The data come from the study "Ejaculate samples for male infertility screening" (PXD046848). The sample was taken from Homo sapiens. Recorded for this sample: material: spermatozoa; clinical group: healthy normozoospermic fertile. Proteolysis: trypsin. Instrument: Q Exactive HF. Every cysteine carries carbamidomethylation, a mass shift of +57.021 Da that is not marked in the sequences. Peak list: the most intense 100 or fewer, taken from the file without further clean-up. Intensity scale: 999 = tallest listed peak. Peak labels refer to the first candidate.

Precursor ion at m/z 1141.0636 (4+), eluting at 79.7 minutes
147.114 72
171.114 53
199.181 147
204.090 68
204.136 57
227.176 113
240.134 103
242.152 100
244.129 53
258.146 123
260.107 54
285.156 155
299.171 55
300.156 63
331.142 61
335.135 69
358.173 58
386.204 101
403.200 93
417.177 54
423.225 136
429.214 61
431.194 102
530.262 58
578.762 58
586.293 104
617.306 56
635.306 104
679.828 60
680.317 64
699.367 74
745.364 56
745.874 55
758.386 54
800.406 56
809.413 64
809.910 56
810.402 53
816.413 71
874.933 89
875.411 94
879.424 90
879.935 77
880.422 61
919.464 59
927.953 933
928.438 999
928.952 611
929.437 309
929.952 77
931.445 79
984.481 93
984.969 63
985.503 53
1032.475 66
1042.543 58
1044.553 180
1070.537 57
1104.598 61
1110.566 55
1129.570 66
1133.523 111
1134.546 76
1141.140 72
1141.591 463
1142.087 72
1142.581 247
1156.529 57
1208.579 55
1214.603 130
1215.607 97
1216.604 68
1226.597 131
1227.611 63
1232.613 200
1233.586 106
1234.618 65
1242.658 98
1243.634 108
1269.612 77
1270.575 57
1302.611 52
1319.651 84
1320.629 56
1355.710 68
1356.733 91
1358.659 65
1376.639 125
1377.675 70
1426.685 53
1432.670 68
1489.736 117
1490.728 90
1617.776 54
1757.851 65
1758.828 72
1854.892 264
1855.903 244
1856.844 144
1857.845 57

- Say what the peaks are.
  147.114 is y1 +K, 423.225 is y3 +FE, 586.293 is y4 +Y, 699.367 is y5 +L, 1042.543 is y8 +LTE, 1426.685 is y11 +SCH, 1757.851 is y14 +PYA, 879.424 is y14^2, 1854.892 is y15 +P, 927.953 is y15^2, 984.481 is y16^2 +L, 1110.566 is y29^3, 227.176 is b2 +LI, 816.413 is b7, 931.445 is b8 +D, 1032.475 is b9 +T, 1133.523 is b10 +T, 1232.613 is b11 +V, 1319.651 is b12 +S, 1376.639 is b13 +G, 1489.736 is b14 +L, 745.364 is b14^2, 1617.776 is b15 +Q, 809.413 is b15^2, 874.933 is b16^2 +M, 258.146 is y2-18, 810.402 is y6-18, 1214.603 is b11-18, 1358.659 is b13-18, 679.828 is b13-18^2, 800.406 is b15-18^2, 199.181 is a2, 171.114 is int GL, 242.152 is int LQ, 244.129 is int VSG, 260.107 is int QM, 285.156 is int NGL, 299.171 is int GLQ, 300.156 is int ALD, 335.135 is int YNG, 386.204 is int SGLQ, 429.214 is int PPYA, 809.910 is b15^2+i, 1215.607 is b11-18+i, 1216.604 is b11-18+2i, 1490.728 is b14+i, 1855.903 is y15+i

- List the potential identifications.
  1. LIMYSAHDTTVSGLQMALDVYNGLLPPYASCHLTELYFEK: confident

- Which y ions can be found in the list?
  y1, y3, y4, y5, y8, y11, y14, y15, y16 and y29.

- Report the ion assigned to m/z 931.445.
  That peak, m/z 931.445, is b8: the first 8 residues (LIMYSAHD), charge 1+.

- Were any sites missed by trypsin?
  There are none.

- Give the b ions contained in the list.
  b2, b7, b8, b9, b10, b11, b12, b13, b14, b15 and b16.